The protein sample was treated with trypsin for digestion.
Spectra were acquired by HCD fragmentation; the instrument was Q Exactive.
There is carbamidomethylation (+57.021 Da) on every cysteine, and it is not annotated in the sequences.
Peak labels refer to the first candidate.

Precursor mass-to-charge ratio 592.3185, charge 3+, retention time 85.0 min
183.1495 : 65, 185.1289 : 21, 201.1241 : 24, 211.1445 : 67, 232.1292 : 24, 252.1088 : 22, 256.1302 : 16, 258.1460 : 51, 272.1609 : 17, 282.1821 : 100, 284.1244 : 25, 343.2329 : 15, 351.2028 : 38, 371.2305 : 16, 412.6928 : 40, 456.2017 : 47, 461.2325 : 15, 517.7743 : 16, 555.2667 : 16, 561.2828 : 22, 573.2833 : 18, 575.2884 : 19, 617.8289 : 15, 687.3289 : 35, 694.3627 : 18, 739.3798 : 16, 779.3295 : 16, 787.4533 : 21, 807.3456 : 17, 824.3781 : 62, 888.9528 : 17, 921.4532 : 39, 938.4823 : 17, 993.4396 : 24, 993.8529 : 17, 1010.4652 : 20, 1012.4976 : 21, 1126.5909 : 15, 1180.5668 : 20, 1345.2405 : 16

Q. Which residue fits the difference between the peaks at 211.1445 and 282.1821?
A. The peaks are 71.0376 apart, matching alanine (A) with residue mass 71.0371.

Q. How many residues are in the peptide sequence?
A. A total of 16 residues.

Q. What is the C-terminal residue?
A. Asparagine, symbol N.

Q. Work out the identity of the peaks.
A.
183.1495 → a2
185.1289 → internal AL
201.1241 → internal LS
211.1445 → b2
232.1292 → y2
252.1088 → internal HN
258.1460 → internal SLG
272.1609 → internal ALS
282.1821 → b3
371.2305 → internal LSLG
412.6928 → y7++
456.2017 → internal HNFG
573.2833 → y5
687.3289 → y6
807.3456 → y7-NH3
824.3781 → y7
993.4396 → y8-NH3
1010.4652 → y8
1180.5668 → y10

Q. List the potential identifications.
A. LPALSLGLWHNFGHVN
Match probability: 0.99